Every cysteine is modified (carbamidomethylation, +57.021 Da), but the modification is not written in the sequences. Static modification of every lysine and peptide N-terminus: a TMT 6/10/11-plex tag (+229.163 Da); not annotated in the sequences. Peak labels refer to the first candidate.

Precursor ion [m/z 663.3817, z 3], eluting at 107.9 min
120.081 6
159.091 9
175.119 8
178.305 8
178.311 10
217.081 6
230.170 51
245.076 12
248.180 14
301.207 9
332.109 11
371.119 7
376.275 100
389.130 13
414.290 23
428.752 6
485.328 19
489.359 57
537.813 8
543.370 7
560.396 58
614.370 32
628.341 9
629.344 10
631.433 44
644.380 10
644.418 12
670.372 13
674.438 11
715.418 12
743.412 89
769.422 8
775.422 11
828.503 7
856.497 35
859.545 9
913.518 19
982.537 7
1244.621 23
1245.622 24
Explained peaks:
217.081	int(SE)
230.170	intact tag
245.076	int(ED)
301.207	b1
332.109	int(SED)
376.275	y1
389.130	int(GSED)
414.290	b2
485.328	b3
489.359	y2
543.370	y3-NH3
560.396	y3
614.370	b4
631.433	y4
715.418	a5
743.412	b5
828.503	a6
856.497	b6
859.545	y6
913.518	b7
982.537	b8-H2O
1244.621	b10
1245.622	b10+i
Proposed peptide: AIAEELGSEDLAALK (prob. 99%)
PTMs: only the fixed ones; Calculated mass: 1987.1243 Da; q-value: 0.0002; Protein: Caspase-8 (Casp8, O89110); Residues: 9-23; Termini: one end was not made by the enzyme

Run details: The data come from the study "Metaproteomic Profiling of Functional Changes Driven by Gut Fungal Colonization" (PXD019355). Sample from Mus musculus. Recorded for this sample: material: jejunal tissue. Cleavage enzyme: trypsin. Peptides were fragmented with HCD and the spectra were recorded on Orbitrap Fusion Lumos.